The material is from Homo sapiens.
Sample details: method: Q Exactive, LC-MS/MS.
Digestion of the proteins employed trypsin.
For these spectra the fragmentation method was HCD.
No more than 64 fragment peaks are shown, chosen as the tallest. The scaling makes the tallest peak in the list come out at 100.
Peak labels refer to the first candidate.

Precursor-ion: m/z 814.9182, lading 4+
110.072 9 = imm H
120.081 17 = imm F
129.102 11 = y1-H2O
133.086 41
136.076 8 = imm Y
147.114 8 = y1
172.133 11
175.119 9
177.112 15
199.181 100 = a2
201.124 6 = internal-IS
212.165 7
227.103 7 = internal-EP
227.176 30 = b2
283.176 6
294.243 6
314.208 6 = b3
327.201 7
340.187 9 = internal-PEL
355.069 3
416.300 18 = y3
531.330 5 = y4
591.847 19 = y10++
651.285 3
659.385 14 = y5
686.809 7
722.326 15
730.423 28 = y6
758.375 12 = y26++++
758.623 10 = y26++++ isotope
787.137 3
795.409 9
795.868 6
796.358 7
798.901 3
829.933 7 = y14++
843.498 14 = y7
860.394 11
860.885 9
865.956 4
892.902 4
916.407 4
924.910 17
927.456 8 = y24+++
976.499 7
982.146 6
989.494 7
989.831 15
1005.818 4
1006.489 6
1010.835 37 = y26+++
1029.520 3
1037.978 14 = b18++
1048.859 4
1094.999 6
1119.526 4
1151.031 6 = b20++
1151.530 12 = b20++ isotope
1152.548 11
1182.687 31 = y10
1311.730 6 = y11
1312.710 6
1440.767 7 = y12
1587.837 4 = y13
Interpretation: LISYSYM(+15.99)VRGGHFAAFEEPELLAQDIRK
Posterior probability: 99%
Close rivals: none
Modifications: oxidation on M7 | Molecular formula: C148H226N38O43S | Theoretical neutral mass: 3255.6387 Da | Precursor mass error: +1.5 ppm | Explained intensity: 62% | Bonds covered: 15 of 27 | Protein: Epoxide hydrolase 1 (EPHX1, P07099) | Residues: 420-447